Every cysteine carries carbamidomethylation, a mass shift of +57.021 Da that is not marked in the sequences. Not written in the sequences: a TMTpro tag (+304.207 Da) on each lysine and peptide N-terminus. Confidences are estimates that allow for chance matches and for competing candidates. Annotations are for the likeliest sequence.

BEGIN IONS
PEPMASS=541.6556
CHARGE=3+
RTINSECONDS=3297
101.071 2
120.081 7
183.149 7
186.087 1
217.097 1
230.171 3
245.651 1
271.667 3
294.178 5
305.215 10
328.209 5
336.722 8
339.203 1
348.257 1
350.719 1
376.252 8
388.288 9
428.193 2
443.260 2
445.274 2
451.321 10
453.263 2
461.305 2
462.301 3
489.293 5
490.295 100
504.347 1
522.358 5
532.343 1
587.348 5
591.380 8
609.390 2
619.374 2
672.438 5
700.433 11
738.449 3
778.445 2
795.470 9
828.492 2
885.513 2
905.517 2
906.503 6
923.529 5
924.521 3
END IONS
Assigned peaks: 451.321 -> y1; 522.358 -> y2; 591.380 -> y3; 738.449 -> y4; 795.470 -> y5; 923.529 -> y6; 376.252 -> b1; 490.295 -> b2; 587.348 -> b3; 700.433 -> b4; 828.492 -> b5; 885.513 -> b6; 504.347 -> y2-H2O; 778.445 -> y5-NH3; 905.517 -> y6-H2O; 906.503 -> y6-NH3; 453.263 -> y6-H2O²⁺; 348.257 -> a1; 462.301 -> a2; 672.438 -> a4; 186.087 -> int. QG; 217.097 -> int. FS(-18.01); 339.203 -> int. PIQ; 101.071 -> imm Q; 120.081 -> imm F; 305.215 -> tag ion
Matches:
- ANPIQGFS(-18.01)AK | probable, 85%
Chemical formula: C62[13C]14H121N15[15N]4O19
Calculated mass: 1621.9437 Da
Precursor error: +0.8 ppm
Matched intensity: 77%
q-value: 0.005
Species: Mus musculus
Residues whose order the peaks leave open: none

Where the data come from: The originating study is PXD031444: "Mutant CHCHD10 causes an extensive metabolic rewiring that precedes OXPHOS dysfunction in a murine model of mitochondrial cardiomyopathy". This one is from Mus musculus. Experimental condition: material: heart. Proteolytic enzyme: trypsin. Instrument: Orbitrap Fusion Lumos, HCD.